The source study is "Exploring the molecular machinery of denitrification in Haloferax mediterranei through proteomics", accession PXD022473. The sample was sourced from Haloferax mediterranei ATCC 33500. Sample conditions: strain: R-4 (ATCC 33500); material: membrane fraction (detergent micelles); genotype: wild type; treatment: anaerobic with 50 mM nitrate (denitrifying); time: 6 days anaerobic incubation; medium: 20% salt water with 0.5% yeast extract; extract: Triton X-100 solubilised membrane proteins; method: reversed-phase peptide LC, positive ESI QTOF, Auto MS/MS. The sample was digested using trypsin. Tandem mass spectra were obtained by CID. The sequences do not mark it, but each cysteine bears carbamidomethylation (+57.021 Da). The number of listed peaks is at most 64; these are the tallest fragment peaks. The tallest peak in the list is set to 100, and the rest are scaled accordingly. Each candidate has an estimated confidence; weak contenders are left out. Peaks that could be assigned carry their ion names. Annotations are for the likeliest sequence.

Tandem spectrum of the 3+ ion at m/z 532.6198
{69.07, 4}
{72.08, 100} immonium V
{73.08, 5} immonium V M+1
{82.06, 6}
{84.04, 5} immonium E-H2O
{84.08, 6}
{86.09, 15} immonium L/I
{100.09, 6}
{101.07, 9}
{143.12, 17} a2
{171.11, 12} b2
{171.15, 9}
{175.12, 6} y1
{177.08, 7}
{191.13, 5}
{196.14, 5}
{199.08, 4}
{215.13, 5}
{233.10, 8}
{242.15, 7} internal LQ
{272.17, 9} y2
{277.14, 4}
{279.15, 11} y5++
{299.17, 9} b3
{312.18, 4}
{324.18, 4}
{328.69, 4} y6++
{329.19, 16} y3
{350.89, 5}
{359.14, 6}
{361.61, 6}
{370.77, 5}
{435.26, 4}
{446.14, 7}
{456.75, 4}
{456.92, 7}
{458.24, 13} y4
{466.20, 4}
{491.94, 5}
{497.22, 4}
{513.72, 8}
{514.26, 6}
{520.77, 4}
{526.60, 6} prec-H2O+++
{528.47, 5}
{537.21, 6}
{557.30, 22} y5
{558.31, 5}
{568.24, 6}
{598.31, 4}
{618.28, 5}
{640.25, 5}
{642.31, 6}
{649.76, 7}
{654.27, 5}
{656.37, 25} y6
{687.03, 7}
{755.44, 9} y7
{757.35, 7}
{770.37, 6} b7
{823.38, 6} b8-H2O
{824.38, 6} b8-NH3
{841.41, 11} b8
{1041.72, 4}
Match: GLQLEDNAVVVEGPR
Estimated probability: 99%
Chemical formula: C68H114N20O24; Calculated mass: 1594.8315 Da; Explained intensity: 58%; Bond coverage: 10 of 14; Neutral mass: 1594.838 Da; Order not shown by the fragments: G1-L2, L4-N7